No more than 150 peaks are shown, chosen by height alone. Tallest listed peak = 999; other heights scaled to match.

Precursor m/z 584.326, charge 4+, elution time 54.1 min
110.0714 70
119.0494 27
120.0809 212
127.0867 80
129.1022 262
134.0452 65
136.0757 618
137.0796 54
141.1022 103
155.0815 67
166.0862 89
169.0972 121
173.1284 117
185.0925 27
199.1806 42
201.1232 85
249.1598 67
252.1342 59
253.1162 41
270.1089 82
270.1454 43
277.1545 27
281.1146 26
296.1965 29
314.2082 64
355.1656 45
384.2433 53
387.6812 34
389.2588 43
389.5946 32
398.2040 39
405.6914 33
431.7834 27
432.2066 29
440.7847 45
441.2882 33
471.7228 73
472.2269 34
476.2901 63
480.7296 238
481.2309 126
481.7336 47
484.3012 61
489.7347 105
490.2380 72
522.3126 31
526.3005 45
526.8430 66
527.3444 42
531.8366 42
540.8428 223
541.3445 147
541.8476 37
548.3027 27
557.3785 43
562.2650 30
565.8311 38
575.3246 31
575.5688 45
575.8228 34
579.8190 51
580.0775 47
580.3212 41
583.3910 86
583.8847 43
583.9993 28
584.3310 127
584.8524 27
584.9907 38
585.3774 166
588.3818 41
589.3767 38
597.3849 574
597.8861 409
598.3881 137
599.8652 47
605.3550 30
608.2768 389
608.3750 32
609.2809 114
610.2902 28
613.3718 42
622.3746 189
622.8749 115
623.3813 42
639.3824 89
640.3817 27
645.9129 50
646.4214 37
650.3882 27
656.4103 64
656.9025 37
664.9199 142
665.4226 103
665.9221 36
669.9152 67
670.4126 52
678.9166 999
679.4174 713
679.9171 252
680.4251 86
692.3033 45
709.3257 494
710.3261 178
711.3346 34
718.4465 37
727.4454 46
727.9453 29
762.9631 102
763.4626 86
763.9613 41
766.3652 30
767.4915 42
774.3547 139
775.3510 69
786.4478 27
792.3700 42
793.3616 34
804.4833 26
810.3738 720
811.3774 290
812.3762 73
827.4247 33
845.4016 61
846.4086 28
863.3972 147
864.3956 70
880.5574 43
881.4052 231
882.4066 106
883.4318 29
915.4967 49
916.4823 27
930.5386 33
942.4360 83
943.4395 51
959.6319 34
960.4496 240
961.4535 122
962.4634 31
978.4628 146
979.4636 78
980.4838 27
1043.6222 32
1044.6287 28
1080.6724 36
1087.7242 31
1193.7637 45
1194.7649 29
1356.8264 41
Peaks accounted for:
120.0809	immonium F
127.0867	a2
134.0452	y1
136.0757	immonium Y
137.0796	immonium Y 13C
141.1022	int(PA-CO)
155.0815	b2
169.0972	int(PA)
173.1284	int(LS-CO)
201.1232	int(LS)
249.1598	int(LY-CO)
252.1342	int(PAT-H2O)
270.1089	b3
270.1454	int(PAT)
277.1545	int(LY)
281.1146	y2
296.1965	int(LSI-H2O)
314.2082	int(LSI)
355.1656	y6^2
384.2433	b7^2
398.2040	b4
405.6914	y7^2
431.7834	b8-H2O^2
432.2066	y8-H2O^2
440.7847	b8^2
441.2882	b8^2 13C
480.7296	y9-H2O^2
481.2309	y9-H2O^2 13C
481.7336	y9-H2O^2 13C2
484.3012	b9^2
489.7347	y9^2
490.2380	y9^2 13C
526.3005	b5
531.8366	b10-H2O^2
540.8428	b10^2
541.3445	b10^2 13C
541.8476	b10^2 13C2
562.2650	y10-H2O^2
579.8190	precursor-H2O^4
588.3818	b11-H2O^2
597.3849	b11^2
597.8861	b11^2 13C
598.3881	b11^2 13C2
608.2768	y5
609.2809	y5 13C
610.2902	y5 13C2
639.3824	b6
640.3817	b6 13C
669.9152	b12-H2O^2
670.4126	b12-H2O^2 13C
678.9166	b12^2
679.4174	b12^2 13C
679.9171	b12^2 13C2
680.4251	b12^2 13C3
692.3033	y6-NH3
709.3257	y6
710.3261	y6 13C
711.3346	y6 13C2
718.4465	b13-H2O^2
727.4454	b13^2
727.9453	b13^2 13C
762.9631	b14^2
763.4626	b14^2 13C
763.9613	b14^2 13C2
792.3700	y7-H2O
804.4833	b15-H2O^2
810.3738	y7
811.3774	y7 13C
812.3762	y7 13C2
863.3972	y8-H2O
864.3956	y8-H2O 13C
880.5574	b8
881.4052	y8
882.4066	y8 13C
960.4496	y9-H2O
961.4535	y9-H2O 13C
962.4634	y9-H2O 13C2
978.4628	y9
979.4636	y9 13C
1080.6724	b10
1193.7637	b11
1194.7649	b11 13C
1356.8264	b12
Matches: {"GPDKKLKLSILYPATTGRNFD": 0.99}
Modified residues: none
Formula: C106H172N28O31
Calculated monoisotopic mass: 2333.2743 Da
Matched intensity: 75%
Protein match: Peroxiredoxin-6 (PRDX6, P30041)
Organism: Homo sapiens
Measured neutral mass: 2333.275 Da
Residues whose order the peaks leave open: G1-P2, G17-N19

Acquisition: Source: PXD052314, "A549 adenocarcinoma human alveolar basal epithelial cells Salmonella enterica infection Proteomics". The study's record names Escherichia coli and Homo sapiens. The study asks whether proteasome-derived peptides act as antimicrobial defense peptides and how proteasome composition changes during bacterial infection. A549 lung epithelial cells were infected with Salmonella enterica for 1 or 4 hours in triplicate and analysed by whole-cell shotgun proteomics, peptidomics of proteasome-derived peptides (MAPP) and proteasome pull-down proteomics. The sample: strain: A549; material: cells. Data were acquired on peptides that had not been treated with a protease. For these measurements the instrument was Orbitrap Exploris 480 and fragmentation was done by HCD.